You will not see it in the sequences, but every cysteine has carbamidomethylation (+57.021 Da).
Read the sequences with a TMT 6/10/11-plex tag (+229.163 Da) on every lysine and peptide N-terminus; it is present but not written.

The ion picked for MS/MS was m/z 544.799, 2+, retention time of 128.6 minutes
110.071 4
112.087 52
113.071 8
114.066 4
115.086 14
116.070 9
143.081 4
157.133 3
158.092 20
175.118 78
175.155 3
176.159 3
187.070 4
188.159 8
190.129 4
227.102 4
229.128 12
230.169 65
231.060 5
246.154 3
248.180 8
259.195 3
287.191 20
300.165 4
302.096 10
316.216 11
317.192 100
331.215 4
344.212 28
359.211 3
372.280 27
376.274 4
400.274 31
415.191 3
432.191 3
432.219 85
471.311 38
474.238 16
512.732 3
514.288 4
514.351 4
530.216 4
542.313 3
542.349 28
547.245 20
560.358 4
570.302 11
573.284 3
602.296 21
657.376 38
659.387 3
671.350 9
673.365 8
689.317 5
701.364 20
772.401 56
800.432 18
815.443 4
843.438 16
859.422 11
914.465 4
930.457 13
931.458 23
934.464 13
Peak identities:
m/z 175.12: y1 +R
m/z 246.15: y2 +A
m/z 317.19: y3 +A
m/z 432.22: y4 +D
m/z 547.25: y5 +D
m/z 689.32: y7 +AA
m/z 287.19: b1 +G
m/z 400.27: b2 +I
m/z 471.31: b3 +A
m/z 542.35: b4 +A
m/z 657.38: b5 +D
m/z 772.40: b6 +D
m/z 843.44: b7 +A
m/z 158.09: y1-NH3
m/z 229.13: y2-NH3
m/z 300.17: y3-NH3
m/z 415.19: y4-NH3
m/z 530.22: y5-NH3
m/z 259.20: a1
m/z 372.28: a2
m/z 514.35: a4
m/z 815.44: a7
m/z 115.09: internal AA-CO
m/z 143.08: internal AA
m/z 187.07: internal AD
m/z 231.06: internal DD
m/z 302.10: internal ADD
m/z 112.09: R-NH3 immonium
m/z 230.17: whole tag
Match: GIAADDAAR (0.99)
PTMs: only the fixed ones
Elemental formula: C42[13C]4H78N13[15N]O16
Monoisotopic mass: 1087.5825 Da
Matched intensity: 72%
Bond coverage: 8 of 8
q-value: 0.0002
Protein: SAM domain-containing protein (CHLRE_16g687966v5, A0A2K3CW66)
Organism: Chlamydomonas reinhardtii
Precursor neutral mass: 1087.583 Da
Order not fixed by the main ion series: none

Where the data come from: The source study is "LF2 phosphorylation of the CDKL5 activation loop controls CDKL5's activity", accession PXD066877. The sample was obtained from Chlamydomonas reinhardtii. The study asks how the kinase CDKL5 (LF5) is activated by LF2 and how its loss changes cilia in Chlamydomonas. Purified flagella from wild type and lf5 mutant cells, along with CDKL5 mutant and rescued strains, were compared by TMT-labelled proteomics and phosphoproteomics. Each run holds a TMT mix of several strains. Protease for the digest: trypsin. MS2 fragmentation method: HCD.